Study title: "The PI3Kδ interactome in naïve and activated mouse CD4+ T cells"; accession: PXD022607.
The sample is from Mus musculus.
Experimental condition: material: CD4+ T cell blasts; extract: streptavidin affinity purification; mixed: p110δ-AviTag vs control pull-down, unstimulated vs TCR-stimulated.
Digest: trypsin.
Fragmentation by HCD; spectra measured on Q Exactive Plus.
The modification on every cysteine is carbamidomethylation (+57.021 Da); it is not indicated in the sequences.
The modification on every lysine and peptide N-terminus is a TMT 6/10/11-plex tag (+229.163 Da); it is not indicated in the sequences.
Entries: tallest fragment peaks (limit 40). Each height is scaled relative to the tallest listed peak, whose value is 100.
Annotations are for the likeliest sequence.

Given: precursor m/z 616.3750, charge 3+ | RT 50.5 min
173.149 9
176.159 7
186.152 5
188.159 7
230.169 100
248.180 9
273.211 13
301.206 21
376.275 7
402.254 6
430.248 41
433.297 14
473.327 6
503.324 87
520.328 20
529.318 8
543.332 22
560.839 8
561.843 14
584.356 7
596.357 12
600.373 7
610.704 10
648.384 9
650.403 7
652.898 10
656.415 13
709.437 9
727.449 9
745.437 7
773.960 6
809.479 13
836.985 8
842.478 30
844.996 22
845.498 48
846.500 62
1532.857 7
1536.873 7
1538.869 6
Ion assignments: y1 +K (376.275), y2 +G (433.297), y3 +S (520.328), y4 +Q (648.384), y5++ +K (503.324), y6++ +D (560.839), y7++ +A (596.357), y8++ +I (652.898), y9++ +I (709.437), y10++ +E (773.960), b1 +A (301.206), b2 +E (430.248), b3 +I (543.332), b4 +I (656.415), b5 +A (727.449), b6 +D (842.478), b7++ +K (600.373), a1 (273.211), a2 (402.254), p-NH3+++ (610.704), intact tag (230.169)
Peptide call: AEIIADKQSGK (0.99)
Formula: C73[13C]12H146N17[15N]3O24
Matched intensity: 64%
Bond coverage: 10 of 10
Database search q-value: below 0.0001
Protein: Heterogeneous nuclear ribonucleoprotein A0 (Hnrnpa0, Q9CX86)
Protein positions: 127-137
Order not shown by the fragments: none